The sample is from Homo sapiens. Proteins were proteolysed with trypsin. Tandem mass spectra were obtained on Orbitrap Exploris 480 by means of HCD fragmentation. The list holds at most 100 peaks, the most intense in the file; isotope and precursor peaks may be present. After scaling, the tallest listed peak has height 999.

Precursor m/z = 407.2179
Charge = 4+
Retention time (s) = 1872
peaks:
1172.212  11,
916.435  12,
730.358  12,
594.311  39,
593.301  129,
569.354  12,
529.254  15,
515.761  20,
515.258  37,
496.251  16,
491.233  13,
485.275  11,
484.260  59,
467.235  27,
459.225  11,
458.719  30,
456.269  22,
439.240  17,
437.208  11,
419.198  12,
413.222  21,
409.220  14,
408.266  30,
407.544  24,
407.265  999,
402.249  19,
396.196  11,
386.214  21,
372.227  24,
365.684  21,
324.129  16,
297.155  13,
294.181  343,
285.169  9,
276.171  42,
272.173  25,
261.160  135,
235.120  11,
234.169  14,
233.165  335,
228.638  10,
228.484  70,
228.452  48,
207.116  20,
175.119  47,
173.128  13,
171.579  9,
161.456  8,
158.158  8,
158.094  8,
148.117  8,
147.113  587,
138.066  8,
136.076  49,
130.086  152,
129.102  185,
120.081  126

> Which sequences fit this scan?
QRQAILGEHPSSFR
ID confidence: 0.99

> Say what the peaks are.
593.301 [y5], 120.081 [Imm-F], 484.260 [b4], 175.119 [y1], 515.258 [y9++], 458.719 [y8++], 467.235 [b4-NH3], 456.269 [a4], 413.222 [b3], 365.684 [y6++], 207.116 [b3++], 515.761 [y9++ M+1], 324.129 [int(GEH)], 496.251 [y4], 409.220 [y3], 297.155 [y5++], 730.358 [y6], 916.435 [y8], 396.196 [b3-NH3], 459.225 [y8++ M+1], 285.169 [b2], 158.094 [y1-NH3]

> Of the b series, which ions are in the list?
b2, b3 and b4.